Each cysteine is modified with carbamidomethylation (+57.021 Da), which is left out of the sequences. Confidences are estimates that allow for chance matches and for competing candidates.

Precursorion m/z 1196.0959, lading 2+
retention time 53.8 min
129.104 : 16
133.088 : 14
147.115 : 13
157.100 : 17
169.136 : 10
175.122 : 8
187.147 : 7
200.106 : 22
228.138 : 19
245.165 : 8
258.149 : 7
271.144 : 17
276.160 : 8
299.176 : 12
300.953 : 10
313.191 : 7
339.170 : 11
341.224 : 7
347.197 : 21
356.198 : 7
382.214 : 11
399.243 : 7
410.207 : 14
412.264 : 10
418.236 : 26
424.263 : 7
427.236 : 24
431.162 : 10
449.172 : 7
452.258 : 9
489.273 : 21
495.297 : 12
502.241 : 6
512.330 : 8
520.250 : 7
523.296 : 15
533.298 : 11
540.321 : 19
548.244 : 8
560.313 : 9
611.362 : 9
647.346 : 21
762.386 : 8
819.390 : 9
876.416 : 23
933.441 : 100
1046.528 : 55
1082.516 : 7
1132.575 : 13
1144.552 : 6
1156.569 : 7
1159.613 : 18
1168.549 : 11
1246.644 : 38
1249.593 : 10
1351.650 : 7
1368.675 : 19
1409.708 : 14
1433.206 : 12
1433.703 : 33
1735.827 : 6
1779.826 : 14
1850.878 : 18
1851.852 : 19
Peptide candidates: unassigned

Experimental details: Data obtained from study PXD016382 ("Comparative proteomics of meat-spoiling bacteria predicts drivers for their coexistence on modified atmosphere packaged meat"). Recorded for this sample: material: bacterial cells; medium: meat simulation medium; time: exponential growth phase. The protein sample was treated with trypsin for digestion. Acquisition details: instrument Q Exactive HF-X, fragmentation HCD.